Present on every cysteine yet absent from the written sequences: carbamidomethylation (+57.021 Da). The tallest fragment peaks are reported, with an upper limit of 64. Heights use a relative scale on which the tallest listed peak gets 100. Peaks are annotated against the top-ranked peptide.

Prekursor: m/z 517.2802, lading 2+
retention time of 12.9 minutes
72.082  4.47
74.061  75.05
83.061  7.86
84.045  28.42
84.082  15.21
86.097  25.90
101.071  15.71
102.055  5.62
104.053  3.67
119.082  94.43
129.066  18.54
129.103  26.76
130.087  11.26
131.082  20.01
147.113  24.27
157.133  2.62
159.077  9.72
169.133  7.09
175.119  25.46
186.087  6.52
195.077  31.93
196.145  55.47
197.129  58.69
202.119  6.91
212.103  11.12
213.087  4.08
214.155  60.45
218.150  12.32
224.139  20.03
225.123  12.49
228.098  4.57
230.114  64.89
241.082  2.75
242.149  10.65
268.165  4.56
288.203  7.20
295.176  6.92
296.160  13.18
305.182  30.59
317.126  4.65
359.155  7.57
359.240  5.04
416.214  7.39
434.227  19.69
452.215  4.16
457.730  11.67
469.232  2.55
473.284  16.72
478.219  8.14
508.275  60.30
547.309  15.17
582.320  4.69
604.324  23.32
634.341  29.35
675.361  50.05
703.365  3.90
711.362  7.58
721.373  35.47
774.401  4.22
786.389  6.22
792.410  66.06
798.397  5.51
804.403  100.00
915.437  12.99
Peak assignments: E-H2O immonium = 84.045, K-NH3 immonium = 84.082, L/I immonium = 86.097, a1+ = 101.071, E immonium = 102.055, y1-H2O+ = 129.103, y1-NH3+ = 130.087, y1+ = 147.113, a2+ = 214.155, y2+ = 218.150, b2-H2O+ = 224.139, b2-NH3+ = 225.123, b2+ = 242.149, b3-H2O+ = 295.176, b3-NH3+ = 296.160, y3+ = 305.182, y4-H2O+ = 416.214, y4+ = 434.227, precursor-H2O++ = 508.275, y5+ = 547.309, b6-H2O+ = 582.320, y6+ = 634.341, y7-H2O+ = 703.365, b7-H2O+ = 711.362, y7+ = 721.373, y8-H2O+ = 774.401, y8+ = 792.410, b8-H2O+ = 798.397
Top candidate: QIASSIESAK 0.99
PTMs: none
Elemental formula: C43H76N12O17
Theoretical neutral mass: 1032.5451 Da
Error: +0.7 ppm
Share of listed intensity explained: 43%
Protein: ATP synthase subunit b (atpF, Q1DF98)
Protein positions: 52-61
Species: Myxococcus xanthus
Precursor neutral mass: 1032.546 Da
Residues the ladder does not order: Q1-I2
Likely co-fragmented peptide: TQEAMNAIR (2+), giving y1+ = 175.119, b2+ = 230.114, y2+ = 288.203, b3+ = 359.155, y3+ = 359.240, y4+ = 473.284, y5+ = 604.324, y6+ = 675.361, y7+ = 804.403

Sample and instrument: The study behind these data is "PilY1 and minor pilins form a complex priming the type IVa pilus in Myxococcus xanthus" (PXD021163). In terms of species, the sample is from Myxococcus xanthus DK 1622. Recorded for this sample: strain: DK1622 derivative. Peptides were generated by digestion with trypsin. What were the spectra measured on? Q Exactive.